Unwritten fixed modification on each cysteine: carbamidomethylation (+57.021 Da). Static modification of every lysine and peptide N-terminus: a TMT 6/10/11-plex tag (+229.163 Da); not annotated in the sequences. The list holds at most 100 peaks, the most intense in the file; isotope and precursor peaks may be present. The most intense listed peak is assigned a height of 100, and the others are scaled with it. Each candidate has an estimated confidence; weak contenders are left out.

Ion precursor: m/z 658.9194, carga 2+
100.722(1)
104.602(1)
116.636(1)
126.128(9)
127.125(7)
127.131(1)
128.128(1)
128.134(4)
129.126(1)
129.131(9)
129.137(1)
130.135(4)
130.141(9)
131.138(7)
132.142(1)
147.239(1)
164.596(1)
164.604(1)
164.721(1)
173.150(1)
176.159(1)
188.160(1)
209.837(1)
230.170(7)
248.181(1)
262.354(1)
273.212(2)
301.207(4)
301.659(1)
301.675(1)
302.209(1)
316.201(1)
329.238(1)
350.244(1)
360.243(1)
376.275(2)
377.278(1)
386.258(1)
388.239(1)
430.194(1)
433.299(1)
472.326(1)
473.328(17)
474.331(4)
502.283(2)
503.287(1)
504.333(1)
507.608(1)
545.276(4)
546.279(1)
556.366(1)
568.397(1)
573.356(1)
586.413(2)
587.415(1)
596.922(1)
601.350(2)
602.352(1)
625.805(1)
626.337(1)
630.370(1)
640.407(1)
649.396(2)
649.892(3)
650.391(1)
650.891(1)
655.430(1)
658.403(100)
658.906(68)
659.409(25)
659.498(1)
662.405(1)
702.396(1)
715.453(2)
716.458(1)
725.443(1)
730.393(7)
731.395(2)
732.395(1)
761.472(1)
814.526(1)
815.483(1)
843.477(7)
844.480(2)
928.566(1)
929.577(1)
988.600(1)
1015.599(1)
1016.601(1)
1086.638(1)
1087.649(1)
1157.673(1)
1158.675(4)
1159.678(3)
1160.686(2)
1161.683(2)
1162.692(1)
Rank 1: VGAVVGTAGK (prob. 85%)
Calculated mass: 1315.8229 Da
Bond coverage: 7 of 9
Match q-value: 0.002
Organism: Oceanidesulfovibrio marinus
Observed mass: 1315.824 Da
Order taken from the database: A3-V4, G6-T7
Peak assignments:
m/z 376.28: y1
m/z 433.30: y2
m/z 504.33: y3
m/z 662.41: y5
m/z 761.47: y6
m/z 988.60: y9
m/z 329.24: b1
m/z 386.26: b2
m/z 556.37: b4
m/z 655.43: b5
m/z 230.17: cleaved tag
m/z 126.13: tag reporter
m/z 127.13: tag reporter
m/z 127.13: tag reporter
m/z 128.13: tag reporter
m/z 128.13: tag reporter
m/z 129.13: tag reporter
m/z 129.13: tag reporter
m/z 129.14: tag reporter
m/z 130.14: tag reporter
m/z 130.14: tag reporter
m/z 131.14: tag reporter
m/z 132.14: tag reporter isotope
m/z 377.28: y1 isotope

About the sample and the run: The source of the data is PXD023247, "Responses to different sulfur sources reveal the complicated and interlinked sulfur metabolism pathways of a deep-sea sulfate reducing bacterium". Sample origin: Oceanidesulfovibrio marinus. Recorded for this sample: run type: fraction series; strain: CS1; material: cells. The proteins were cleaved with trypsin. The fragmentation method was HCD, and the measurements were made on Q Exactive Plus.